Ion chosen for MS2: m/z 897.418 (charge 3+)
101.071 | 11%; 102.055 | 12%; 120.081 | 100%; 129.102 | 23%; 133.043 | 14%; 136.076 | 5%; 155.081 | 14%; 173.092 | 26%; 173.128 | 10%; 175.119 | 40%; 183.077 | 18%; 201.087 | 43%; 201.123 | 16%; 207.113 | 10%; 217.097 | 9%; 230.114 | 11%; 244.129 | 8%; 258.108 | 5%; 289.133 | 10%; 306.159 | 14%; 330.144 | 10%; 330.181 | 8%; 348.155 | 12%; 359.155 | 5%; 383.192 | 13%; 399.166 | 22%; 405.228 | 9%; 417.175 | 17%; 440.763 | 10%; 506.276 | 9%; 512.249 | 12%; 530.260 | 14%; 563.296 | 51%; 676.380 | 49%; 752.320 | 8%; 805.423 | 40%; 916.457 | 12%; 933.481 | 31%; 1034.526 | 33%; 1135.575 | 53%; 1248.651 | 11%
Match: EAFSLFDKDGDGC(+57.02)ITTQELGTVMR
Probability correct: 99%
Lower-ranked matches: none close
Mods: carbamidomethylation on C13; Calculated mass: 2689.2364 Da; Backbone bonds with an ion: 13 of 23; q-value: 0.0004; From protein: Calmodulin-like protein 3 (Calml3, Q5U206); Location: 15-38; Neutral mass: 2689.232 Da; Order not shown by the fragments: E1-A2, S4-C13
Peaks accounted for: 101.071 [immonium Q] | 102.055 [a1] | 120.081 [immonium F] | 133.043 [immonium C(cam)] | 173.092 [a2] | 173.128 [internal SL-28] | 175.119 [y1] | 183.077 [b2-18] | 201.087 [b2] | 201.123 [internal SL] | 230.114 [internal TQ] | 244.129 [internal DK] | 258.108 [internal QE] | 289.133 [y2-17] | 306.159 [y2] | 330.144 [b3-18] | 330.181 [y6-17(2+)] | 348.155 [b3] | 359.155 [internal DKD] | 405.228 [y3] | 417.175 [b4-18] | 506.276 [y4] | 530.260 [b5-18] | 563.296 [y5] | 676.380 [y6] | 805.423 [y7] | 916.457 [y8-17] | 933.481 [y8] | 1034.526 [y9] | 1135.575 [y10] | 1248.651 [y11]

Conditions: This sample is of Rattus norvegicus origin. Experimental condition: method: nanoLC-MS/MS, data-dependent acquisition, label-free. The proteins had been digested by trypsin.